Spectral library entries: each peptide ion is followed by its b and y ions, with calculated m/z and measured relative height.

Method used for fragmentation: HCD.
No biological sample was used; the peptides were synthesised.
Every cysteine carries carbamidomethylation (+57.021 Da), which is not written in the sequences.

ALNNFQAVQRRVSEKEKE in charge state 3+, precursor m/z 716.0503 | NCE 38
148.060 / 21 "y1"
185.128 / 55 "b2"
276.155 / 48 "y2"
299.171 / 17 "b3"
405.198 / 8 "y3"
413.214 / 7 "b4"
533.293 / 7 "y4"
560.283 / 6 "b5"
649.857 / 5 "b11++"
694.386 / 5 "y11++"
729.905 / 13 "y12++"
749.368 / 5 "y6"
793.934 / 37 "y13++"
807.429 / 12 "b14++"
848.436 / 5 "y7"
858.447 / 4 "b8"
867.468 / 32 "y14++"
871.476 / 28 "b15++"
924.490 / 33 "y15++"
935.998 / 13 "b16++"
981.511 / 100 "y16++"
1000.045 / 5 "b17++"
1038.053 / 7 "y17++"

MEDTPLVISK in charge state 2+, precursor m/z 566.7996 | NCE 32
147.113 / 11 "y1"
234.145 / 32 "y2"
261.090 / 68 "b2"
328.721 / 9 "y6++"
347.229 / 44 "y3"
376.117 / 28 "b3"
379.245 / 2 "y7++"
446.297 / 22 "y4"
477.165 / 9 "b4"
559.381 / 6 "y5"
574.218 / 1 "b5"
656.434 / 94 "y6"
687.302 / 2 "b6"
757.482 / 35 "y7"
786.370 / 2 "b7"
872.509 / 100 "y8"
899.454 / 1 "b8"
1001.551 / 54 "y9"

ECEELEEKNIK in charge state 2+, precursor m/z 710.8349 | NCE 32
147.113 / 58 "y1"
260.197 / 23 "y2"
290.081 / 77 "b2"
374.240 / 55 "y3"
380.714 / 1 "y6++"
419.123 / 39 "b3"
437.256 / 10 "y7++"
501.777 / 9 "y8++"
502.335 / 48 "y4"
548.166 / 19 "b4"
566.298 / 13 "y9++"
581.240 / 2 "b9++"
631.377 / 66 "y5"
646.314 / 41 "y10++"
661.250 / 8 "b5"
760.420 / 100 "y6"
790.292 / 6 "b6"
873.504 / 87 "y7"
919.335 / 6 "b7"
1002.547 / 57 "y8"
1047.430 / 4 "b8"
1131.589 / 66 "y9"
1161.473 / 12 "b9"
1274.557 / 8 "b10"
1291.620 / 2 "y10"

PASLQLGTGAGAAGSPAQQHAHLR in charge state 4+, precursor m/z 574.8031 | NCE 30
169.097 / 11 "b2"
175.119 / 14 "y1"
256.129 / 10 "b3"
288.203 / 9 "y2"
353.193 / 11 "y9+++"
369.213 / 6 "b4"
382.204 / 4 "y10+++"
401.211 / 3 "y11+++"
425.262 / 13 "y3"
445.241 / 3 "y7++"
480.760 / 7 "y8++"
496.299 / 12 "y4"
497.272 / 20 "b5"
529.286 / 100 "y9++"
572.802 / 20 "y10++"
601.313 / 94 "y11++"
610.356 / 12 "b6"
633.358 / 13 "y5"
636.831 / 83 "y12++"
643.333 / 3 "y20+++"
667.377 / 4 "b7"
672.350 / 22 "y13++"
700.861 / 43 "y14++"
736.379 / 5 "y15++"
761.417 / 11 "y6"
764.890 / 6 "y16++"
825.446 / 16 "b9"
889.475 / 6 "y7"
896.484 / 6 "b10"
953.505 / 15 "b11"
960.512 / 4 "y8"
1024.542 / 6 "b12"
1057.565 / 7 "y9"